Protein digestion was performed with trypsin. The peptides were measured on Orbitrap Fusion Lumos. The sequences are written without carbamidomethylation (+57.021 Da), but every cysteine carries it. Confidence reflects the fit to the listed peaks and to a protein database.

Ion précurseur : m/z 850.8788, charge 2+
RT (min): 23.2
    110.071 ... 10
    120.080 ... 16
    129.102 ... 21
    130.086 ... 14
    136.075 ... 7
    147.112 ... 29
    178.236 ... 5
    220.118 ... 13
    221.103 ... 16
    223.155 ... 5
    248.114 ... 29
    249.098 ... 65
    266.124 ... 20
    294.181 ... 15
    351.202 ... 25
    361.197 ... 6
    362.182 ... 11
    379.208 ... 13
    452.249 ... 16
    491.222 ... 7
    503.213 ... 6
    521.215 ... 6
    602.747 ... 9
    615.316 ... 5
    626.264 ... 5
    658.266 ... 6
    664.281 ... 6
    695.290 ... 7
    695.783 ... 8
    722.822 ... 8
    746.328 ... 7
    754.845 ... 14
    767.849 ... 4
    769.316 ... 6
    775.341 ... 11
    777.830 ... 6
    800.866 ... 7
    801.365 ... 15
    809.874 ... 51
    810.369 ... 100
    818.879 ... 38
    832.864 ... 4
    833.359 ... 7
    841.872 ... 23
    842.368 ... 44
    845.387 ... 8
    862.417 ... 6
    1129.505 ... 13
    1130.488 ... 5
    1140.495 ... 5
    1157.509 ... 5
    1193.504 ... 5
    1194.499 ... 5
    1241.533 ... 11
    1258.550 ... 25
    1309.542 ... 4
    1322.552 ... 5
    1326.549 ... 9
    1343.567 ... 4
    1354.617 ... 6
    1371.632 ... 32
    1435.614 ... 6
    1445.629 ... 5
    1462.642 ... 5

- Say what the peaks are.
  147.112 = y1 +K, 294.181 = y2 +F, 351.202 = y3 +G, 452.249 = y4 +T, 615.316 = y5 +Y, 775.341 = y6 +C, 1193.504 = y9 +M(ox)RD, 1322.552 = y10 +E, 266.124 = b2 +QH, 379.208 = b3 +I, 777.830 = b12 2+, 129.102 = y1-H2O, 130.086 = y1-NH3, 1129.505 = y9-CH4SO, 1258.550 = y10-CH4SO, 1371.632 = y11-CH4SO, 248.114 = b2-H2O, 249.098 = b2-NH3, 361.197 = b3-H2O, 362.182 = b3-NH3, 491.222 = b4-NH3, 862.417 = b7-CH4SO, 695.290 = b11-H2O 2+, 695.783 = b11-NH3 2+, 769.316 = b12-NH3 2+, 818.879 = precursor-CH4SO 2+, 841.872 = precursor-H2O 2+, 842.368 = precursor-NH3 2+, 110.071 = imm(H), 120.080 = imm(F), 136.075 = imm(Y), 1194.499 = y9 isotope

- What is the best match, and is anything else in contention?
  QHIEM(ox)RDCYTGFK (confident, 99%)

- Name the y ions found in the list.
  y1, y2, y3, y4, y5, y6, y9 and y10.

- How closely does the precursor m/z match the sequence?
  We calculate m/z 850.8796, so the error is -0.9 ppm.

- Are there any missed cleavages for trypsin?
  1 found, after R6.

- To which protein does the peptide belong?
  Phosphoglucomutase (PIOMA14_II_0795, A0A0S3UPC1), residues 411 to 423; it is shared, with other genes numbering 8.